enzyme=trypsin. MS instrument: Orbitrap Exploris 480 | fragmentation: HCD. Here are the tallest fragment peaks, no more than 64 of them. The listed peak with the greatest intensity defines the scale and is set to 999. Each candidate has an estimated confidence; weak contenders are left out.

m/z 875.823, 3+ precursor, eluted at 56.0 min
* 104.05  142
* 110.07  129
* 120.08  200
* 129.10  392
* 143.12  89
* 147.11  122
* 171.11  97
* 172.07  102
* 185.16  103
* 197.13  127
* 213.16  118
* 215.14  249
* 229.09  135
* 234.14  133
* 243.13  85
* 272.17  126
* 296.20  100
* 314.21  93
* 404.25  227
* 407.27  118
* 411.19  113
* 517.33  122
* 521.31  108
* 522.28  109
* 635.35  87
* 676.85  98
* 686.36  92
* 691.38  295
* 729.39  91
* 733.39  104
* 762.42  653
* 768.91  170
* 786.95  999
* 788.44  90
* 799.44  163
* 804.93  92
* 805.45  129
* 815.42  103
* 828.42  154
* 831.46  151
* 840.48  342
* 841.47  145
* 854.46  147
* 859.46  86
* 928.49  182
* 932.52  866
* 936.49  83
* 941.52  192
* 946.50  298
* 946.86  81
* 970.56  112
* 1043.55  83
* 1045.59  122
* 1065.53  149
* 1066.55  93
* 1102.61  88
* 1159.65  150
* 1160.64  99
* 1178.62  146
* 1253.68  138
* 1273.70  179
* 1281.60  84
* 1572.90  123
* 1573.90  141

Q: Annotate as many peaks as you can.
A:
120.08 Imm-F
129.10 y1-H2O
143.12 internal LG-CO
147.11 y1
171.11 internal LG
172.07 internal NG
185.16 a2
197.13 internal LT-H2O
213.16 b2
215.14 internal LT
229.09 internal NGG
234.14 y2
296.20 b3-H2O
314.21 b3
404.25 y4
407.27 internal PPLV
517.33 y5
521.31 internal PPLVN
691.38 y6
762.42 y7
799.44 b7
840.48 y17++
928.49 b8-H2O
932.52 y9
946.50 b8
1043.55 b9
1159.65 y12
1253.68 b11
1273.70 y13

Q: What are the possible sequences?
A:
#1 VLTLGWEFPPLVNGGLGIAC[+71.0371]LGLSK, 90%

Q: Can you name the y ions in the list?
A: y1, y2, y4, y5, y6, y7, y9, y12, y13 and y17.

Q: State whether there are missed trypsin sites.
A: Zero missed sites.